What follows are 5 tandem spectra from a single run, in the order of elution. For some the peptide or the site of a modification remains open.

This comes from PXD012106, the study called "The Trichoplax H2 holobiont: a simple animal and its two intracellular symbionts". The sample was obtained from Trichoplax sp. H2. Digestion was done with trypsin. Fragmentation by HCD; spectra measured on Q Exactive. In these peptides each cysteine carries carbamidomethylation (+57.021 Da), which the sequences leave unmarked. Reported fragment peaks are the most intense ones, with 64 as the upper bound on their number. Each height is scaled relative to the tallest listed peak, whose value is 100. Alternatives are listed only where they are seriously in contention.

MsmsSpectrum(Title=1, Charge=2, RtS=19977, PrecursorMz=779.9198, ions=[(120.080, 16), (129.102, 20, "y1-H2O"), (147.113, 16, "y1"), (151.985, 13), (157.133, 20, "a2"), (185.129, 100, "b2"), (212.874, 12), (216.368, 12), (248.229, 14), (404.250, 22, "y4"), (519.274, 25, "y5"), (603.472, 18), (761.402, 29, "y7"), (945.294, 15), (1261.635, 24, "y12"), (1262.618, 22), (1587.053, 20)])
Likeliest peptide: IALSDNAIIEN[Deamidated]SLGK
P(correct): 90%
Could also be: none close
Mods: deamidation on N11 | Chemical formula: C67H115N17O25 | Theoretical neutral mass: 1557.8250 Da | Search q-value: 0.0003 | Neutral mass: 1557.825 Da

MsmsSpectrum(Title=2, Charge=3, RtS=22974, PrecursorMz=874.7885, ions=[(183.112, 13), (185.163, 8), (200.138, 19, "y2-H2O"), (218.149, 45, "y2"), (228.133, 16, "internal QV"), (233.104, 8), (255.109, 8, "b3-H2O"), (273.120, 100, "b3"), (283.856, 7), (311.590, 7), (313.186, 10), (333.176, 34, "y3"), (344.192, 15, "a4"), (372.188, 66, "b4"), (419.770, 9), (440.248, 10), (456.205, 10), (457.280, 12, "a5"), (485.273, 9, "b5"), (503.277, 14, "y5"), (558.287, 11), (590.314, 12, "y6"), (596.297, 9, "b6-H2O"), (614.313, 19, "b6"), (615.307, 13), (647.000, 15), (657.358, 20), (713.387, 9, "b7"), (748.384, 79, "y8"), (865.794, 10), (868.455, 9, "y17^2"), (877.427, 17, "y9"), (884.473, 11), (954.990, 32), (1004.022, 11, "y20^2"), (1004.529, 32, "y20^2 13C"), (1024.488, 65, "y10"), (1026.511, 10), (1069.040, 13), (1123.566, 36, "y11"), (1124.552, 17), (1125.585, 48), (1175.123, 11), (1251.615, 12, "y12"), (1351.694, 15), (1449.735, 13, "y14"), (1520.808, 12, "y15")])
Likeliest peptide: SGQVLEVN[Deamidated]GSKAVVQVFEGTSGIDAK with an M+2 precursor
P(correct): 90%
Could also be: none close
Mods: deamidation on N8 | Chemical formula: C113H186N30O41 | Theoretical neutral mass: 2619.3392 Da | Neutral mass: 2621.344 Da (M+2 peak)

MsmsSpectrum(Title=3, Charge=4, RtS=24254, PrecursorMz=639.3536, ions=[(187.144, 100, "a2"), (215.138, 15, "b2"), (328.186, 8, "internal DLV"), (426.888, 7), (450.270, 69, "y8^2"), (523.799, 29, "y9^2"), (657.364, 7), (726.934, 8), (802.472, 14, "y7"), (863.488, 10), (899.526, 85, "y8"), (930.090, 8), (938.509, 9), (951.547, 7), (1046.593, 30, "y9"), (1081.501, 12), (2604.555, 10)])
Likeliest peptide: TLTAVHDSILEDLVFPSEIIGKR with an M+1 precursor
P(correct): 60%
Could also be: none close
Neutral mass: 2553.385 Da (M+1 peak)

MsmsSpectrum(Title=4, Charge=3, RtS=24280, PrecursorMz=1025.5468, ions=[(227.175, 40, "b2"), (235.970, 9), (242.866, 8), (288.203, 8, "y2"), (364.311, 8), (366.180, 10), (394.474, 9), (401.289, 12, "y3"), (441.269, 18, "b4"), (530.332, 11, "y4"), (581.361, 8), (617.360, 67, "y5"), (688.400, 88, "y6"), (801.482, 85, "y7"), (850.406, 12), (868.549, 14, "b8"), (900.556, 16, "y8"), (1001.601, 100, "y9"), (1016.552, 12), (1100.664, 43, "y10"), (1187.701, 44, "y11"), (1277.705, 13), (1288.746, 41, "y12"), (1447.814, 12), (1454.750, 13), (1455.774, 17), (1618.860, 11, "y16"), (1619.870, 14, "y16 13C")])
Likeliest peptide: ILVDLSKVQDDEVGDGTTSVTVLASELLR with an M+2 precursor
P(correct): 85%
Could also be: ILVDLSKVQ[Deamidated]DDEVGDGTTSVTVLASELLR with an M+1 precursor 15%
A deamidated peptide is hard to tell from a heavier isotope of the unmodified one.
Mods: none | Chemical formula: C132H226N34O49 | Theoretical neutral mass: 3071.6238 Da | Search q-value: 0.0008 | Neutral mass: 3073.619 Da (M+2 peak)

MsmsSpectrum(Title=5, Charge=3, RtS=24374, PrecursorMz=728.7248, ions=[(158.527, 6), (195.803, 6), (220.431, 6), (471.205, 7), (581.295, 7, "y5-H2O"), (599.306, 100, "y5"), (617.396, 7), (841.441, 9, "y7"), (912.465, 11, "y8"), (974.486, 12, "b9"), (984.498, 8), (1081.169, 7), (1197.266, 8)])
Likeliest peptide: GLKNVFDEAILAALEPPEEK with an M+1 precursor
P(correct): 60%
Could also be: none close
Neutral mass: 2183.153 Da (M+1 peak)